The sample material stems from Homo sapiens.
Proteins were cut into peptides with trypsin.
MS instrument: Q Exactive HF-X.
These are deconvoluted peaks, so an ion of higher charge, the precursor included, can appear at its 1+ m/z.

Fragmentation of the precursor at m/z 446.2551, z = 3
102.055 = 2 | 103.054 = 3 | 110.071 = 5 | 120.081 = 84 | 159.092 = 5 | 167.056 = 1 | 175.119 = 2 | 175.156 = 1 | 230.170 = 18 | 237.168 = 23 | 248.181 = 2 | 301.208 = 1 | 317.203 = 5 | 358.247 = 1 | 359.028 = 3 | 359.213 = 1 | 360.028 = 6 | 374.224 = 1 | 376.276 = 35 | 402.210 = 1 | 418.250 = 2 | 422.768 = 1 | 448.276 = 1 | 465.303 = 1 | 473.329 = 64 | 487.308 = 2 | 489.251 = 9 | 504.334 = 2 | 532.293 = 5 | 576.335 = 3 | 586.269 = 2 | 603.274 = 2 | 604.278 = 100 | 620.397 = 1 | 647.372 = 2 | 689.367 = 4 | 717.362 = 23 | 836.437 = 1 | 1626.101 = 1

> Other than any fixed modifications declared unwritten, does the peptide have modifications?
Yes, a TMT 6/10/11-plex tag on the N-terminus and a TMT 6/10/11-plex tag on K8.

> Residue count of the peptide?
8 residues.

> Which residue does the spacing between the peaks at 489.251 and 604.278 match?
The observed gap, 115.027, agrees with the residue mass of aspartate (D), 115.027.

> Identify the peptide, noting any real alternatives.
(+229.16)-SGDDLFPK(+229.16), probability 99%

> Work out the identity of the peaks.
604.278 [b4] | 120.081 [imm. F] | 473.329 [y2] | 376.276 [y1] | 717.362 [b5] | 237.168 [y2^2+] | 230.170 [intact tag] | 489.251 [b3] | 317.203 [b1] | 689.367 [a5] | 586.269 [b4-H2O] | 374.224 [b2] | 620.397 [y3]

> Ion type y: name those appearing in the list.
y1, y2 and y3.

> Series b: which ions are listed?
b1, b2, b3, b4 and b5.

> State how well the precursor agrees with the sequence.
The expected m/z is 446.2553, making the error -0.4 ppm.

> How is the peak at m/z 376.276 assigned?
For m/z 376.276, the assignment is y1: the last residue (K), charge 1+.